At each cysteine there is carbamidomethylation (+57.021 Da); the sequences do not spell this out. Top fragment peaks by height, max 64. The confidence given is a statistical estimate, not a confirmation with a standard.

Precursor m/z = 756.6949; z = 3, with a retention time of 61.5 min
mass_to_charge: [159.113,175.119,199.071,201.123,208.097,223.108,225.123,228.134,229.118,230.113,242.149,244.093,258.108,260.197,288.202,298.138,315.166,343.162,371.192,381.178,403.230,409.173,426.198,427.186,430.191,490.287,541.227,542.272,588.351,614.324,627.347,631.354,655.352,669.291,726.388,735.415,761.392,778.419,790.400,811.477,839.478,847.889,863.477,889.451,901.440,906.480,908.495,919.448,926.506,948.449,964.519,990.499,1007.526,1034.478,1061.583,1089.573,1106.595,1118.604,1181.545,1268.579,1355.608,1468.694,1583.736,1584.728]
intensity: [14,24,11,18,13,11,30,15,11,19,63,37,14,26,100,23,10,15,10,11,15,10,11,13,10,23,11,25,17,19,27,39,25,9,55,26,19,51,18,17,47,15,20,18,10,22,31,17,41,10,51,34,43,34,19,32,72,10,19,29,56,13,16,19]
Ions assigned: 260.197 y2 +IK; 490.287 y4 +TE; 627.347 y5 +H; 919.448 y7 +EY; 1034.478 y8 +D; 1181.545 y9 +F; 1268.579 y10 +S; 1355.608 y11 +S; 1468.694 y12 +L; 242.149 b2 +LQ; 371.192 b3 +E; 901.440 y7-H2O; 225.123 b2-NH3; 315.166 int SVQ; 343.162 int VQD; 430.191 int SVQD
Ranking:
* LQESVQDLSSFDEYHTEIK: near certain, 99%
PTMs: none
Calculated mass: 2267.0594 Da
Precursor mass error: +1.5 ppm
Cleavages seen: 11 of 18
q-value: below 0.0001
From protein: ATPase V1 complex subunit H C-terminal domain-containing protein (DPMN_183171, A0A9D4I3D5)
Location: 395-413
Protein's organism: Dreissena polymorpha
Measured neutral mass: 2267.063 Da
Residues the ladder does not order: L1-Q2, S4-D7, E13-Y14, T16-E17, I18-K19

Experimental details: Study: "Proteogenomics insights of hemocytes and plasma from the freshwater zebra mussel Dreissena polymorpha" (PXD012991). Species sampled: Dreissena polymorpha. For digestion, trypsin was used. MS used: Q Exactive.